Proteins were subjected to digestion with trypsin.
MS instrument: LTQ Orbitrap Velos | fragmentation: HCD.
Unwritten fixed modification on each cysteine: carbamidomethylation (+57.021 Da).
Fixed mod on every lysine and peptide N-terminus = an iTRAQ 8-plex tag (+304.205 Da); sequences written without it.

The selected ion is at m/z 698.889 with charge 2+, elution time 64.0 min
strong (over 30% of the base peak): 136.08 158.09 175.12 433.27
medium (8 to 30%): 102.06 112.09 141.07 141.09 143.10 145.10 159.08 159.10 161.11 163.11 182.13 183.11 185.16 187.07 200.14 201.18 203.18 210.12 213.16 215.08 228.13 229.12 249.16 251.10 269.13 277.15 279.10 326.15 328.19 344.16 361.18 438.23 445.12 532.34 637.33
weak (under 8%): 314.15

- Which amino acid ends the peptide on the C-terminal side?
  Arginine, i.e. R.

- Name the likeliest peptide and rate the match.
  1. QVLDYLGER - 99%

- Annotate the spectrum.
  175.12 is y1, 361.18 is y3, 637.33 is y5, 433.27 is b1, 532.34 is b2, 158.09 is y1-NH3, 344.16 is y3-NH3, 159.08 is int. GE-CO, 185.16 is int. VL-CO, 187.07 is int. GE, 213.16 is int. VL, 229.12 is int. LD, 249.16 is int. YL-CO, 251.10 is int. DY-CO, 277.15 is int. YL, 279.10 is int. DY, 328.19 is int. VLD, 102.06 is Imm-E, 112.09 is Imm-R-NH3, 136.08 is Imm-Y